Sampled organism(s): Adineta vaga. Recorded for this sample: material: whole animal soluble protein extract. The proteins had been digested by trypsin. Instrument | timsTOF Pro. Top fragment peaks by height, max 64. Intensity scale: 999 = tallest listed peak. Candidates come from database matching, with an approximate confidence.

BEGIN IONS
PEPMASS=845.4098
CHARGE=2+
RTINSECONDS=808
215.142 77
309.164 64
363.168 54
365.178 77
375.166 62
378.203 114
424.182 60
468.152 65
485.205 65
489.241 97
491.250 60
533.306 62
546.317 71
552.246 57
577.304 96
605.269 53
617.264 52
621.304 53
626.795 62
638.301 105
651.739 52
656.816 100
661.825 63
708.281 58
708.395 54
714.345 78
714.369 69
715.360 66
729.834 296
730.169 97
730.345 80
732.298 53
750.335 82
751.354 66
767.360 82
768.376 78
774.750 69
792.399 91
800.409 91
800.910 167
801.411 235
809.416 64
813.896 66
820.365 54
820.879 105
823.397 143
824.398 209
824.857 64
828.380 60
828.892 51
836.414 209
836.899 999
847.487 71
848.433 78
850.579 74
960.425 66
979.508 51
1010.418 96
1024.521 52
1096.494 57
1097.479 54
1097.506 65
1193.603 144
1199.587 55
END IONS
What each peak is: 491.250 -> y3 +C[Carbamidomethyl]RR; 621.304 -> y9²⁺; 656.816 -> y10²⁺ +A; 215.142 -> b2 +TI; 378.203 -> b3 +Y; 577.304 -> b5 +AQ; 714.345 -> b6 +H; 1199.587 -> b10; 732.298 -> y5-NH3; 1096.494 -> y8-NH3; 729.834 -> y11-NH3²⁺; 809.416 -> b7-H2O; 836.414 -> precursor-H2O²⁺; 836.899 -> precursor-NH3²⁺; 363.168 -> int(YAQ); 1097.506 -> y8-NH3 isotope
Matches:
- TIYAQHLNEEC[Carbamidomethyl]RR - very strong, 98%
Formula: C70H112N24O23S | Calculated monoisotopic mass: 1688.8053 Da | Precursor error: -0.1 ppm | Order not fixed by the main ion series: T1-I2, L7-E10, C11-R13